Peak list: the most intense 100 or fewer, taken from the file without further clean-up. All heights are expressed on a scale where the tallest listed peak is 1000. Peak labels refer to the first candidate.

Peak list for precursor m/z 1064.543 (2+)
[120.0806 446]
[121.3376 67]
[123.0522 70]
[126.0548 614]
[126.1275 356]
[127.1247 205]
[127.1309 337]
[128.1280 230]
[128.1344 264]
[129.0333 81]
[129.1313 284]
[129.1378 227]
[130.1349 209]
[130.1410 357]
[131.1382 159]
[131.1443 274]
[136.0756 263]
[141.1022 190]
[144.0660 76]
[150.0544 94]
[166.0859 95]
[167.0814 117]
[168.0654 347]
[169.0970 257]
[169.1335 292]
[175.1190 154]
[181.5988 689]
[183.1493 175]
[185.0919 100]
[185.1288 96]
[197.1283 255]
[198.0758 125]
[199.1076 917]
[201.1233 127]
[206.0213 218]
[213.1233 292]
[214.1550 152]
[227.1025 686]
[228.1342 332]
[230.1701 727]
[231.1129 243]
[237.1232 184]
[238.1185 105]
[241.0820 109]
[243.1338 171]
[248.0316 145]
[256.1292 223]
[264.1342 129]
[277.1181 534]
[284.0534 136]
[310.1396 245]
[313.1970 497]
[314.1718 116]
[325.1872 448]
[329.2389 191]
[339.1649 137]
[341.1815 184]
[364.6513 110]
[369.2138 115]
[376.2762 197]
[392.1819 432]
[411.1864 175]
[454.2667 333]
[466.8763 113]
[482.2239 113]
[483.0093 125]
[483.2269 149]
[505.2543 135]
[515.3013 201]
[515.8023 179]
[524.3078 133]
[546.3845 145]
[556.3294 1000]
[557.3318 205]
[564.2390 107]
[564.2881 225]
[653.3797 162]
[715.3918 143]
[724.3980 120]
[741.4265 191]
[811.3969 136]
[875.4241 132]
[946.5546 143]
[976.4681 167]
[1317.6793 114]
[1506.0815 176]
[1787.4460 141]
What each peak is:
- 175.1190: y1
- 505.2543: y4
- 715.3918: y6
- 875.4241: y7
- 976.4681: y8
- 213.1233: b2
- 341.1815: b3
- 454.2667: b4
- 185.1288: a2
- 126.1275: reporter ion
- 127.1247: reporter ion
- 127.1309: reporter ion
- 128.1280: reporter ion
- 128.1344: reporter ion
- 129.1313: reporter ion
- 129.1378: reporter ion
- 130.1349: reporter ion
- 130.1410: reporter ion
- 131.1382: reporter ion
- 131.1443: reporter ion
Interpretation: [Acetyl]-AVQLLEEDLVTC[Carbamidomethyl]PIC[Carbamidomethyl]LGR 90%
Formula: C91H154N24O30S2
Calculated monoisotopic mass: 2127.0704 Da
Share of listed intensity explained: 22%
Cleavages seen: 8 of 17

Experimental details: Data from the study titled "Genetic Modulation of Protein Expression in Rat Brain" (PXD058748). Taxonomy: Rattus norvegicus. Sample conditions: material: whole brain. Peptides were produced with trypsin as the protease. Mass spectrometer: Orbitrap Fusion. Fragmentation method: HCD.